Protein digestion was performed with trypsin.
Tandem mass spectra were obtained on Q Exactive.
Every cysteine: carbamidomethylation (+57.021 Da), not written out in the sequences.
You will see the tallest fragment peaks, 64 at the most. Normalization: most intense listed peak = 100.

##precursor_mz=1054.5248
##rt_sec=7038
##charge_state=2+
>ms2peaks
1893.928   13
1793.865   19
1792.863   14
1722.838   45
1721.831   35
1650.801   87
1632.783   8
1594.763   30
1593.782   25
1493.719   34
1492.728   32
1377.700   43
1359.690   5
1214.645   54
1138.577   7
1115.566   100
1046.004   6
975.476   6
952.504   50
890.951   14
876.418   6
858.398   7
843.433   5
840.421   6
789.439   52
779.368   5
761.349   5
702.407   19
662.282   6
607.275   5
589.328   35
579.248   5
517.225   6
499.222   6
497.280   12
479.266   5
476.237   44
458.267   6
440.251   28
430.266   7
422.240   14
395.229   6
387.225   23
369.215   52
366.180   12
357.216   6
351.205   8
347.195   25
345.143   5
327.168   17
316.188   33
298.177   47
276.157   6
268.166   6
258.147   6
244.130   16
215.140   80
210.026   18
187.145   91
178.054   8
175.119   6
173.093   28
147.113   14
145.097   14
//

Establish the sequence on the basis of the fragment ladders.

In neutral form, the 2+ precursor at m/z 1054.5248 has a mass of 2107.035 Da.

y ions read from the C-terminal end; the starting point is water plus a proton (19.018):
y1 147.113: +128.095 = K
y2 276.157: +129.044 = E
y3 347.195: +71.038 = A
y4 476.237: +129.042 = E
y5 589.328: +113.091 = L/I
y6 702.407: +113.079 = L/I
y7 789.439: +87.032 = S
y8 952.504: +163.065 = Y
y9 1115.566: +163.062 = Y
y10 1214.645: +99.079 = V
y11 1377.700: +163.055 = Y
y12 1492.728: +115.028 = D
y13 1593.782: +101.054 = T
y14 1650.801: +57.019 = G
y15 1721.831: +71.030 = A
y16 1792.863: +71.032 = A
y17 1893.928: +101.065 = T
Taking the last y ion from MH+ leaves 214.11 = tentatively D + V, or L/I + T, order unknown

The b ladder begins at 1.007 (a proton) and is read from the N-terminus:
b2 215.140: +214.133 = tentatively L/I + T, order unknown
b3 316.188: +101.048 = T
b4 387.225: +71.037 = A
b5 458.267: +71.042 = A

Partial sequence: <214.133>TAAGTDYVYYSLLEAEK. Any L could be I.

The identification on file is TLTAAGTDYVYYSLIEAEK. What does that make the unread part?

214.133 Da is TL, whose residues add up to 214.132.
Its calculated mass is 2107.036 Da, and the precursor gives 2107.035.

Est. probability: 99%
Peaks accounted for: 147.11 -> y_1 +K, 276.16 -> y_2 +E, 347.20 -> y_3 +A, 476.24 -> y_4 +E, 589.33 -> y_5 +I, 702.41 -> y_6 +L, 789.44 -> y_7 +S, 952.50 -> y_8 +Y, 1115.57 -> y_9 +Y, 1214.65 -> y_10 +V, 1377.70 -> y_11 +Y, 1492.73 -> y_12 +D, 1593.78 -> y_13 +T, 1650.80 -> y_14 +G, 1721.83 -> y_15 +A, 1792.86 -> y_16 +A, 1893.93 -> y_17 +T, 215.14 -> b_2 +TL, 316.19 -> b_3 +T, 387.23 -> b_4 +A, 458.27 -> b_5 +A, 258.15 -> y_2-H2O, 1359.69 -> y_11-H2O, 1632.78 -> y_14-H2O, 298.18 -> b_3-H2O, 369.22 -> b_4-H2O, 440.25 -> b_5-H2O, 497.28 -> b_6-H2O, 876.42 -> b_9-H2O, 975.48 -> b_10-H2O, 187.15 -> a_2, 430.27 -> a_5, 1046.00 -> precursor-NH3++, 145.10 -> TA-CO internal, 173.09 -> TA internal, 244.13 -> TAA internal, 345.14 -> AGTD internal, 357.22 -> LTAA internal, 1493.72 -> y_12 iso1, 1722.84 -> y_15 iso1, 1793.87 -> y_16 iso1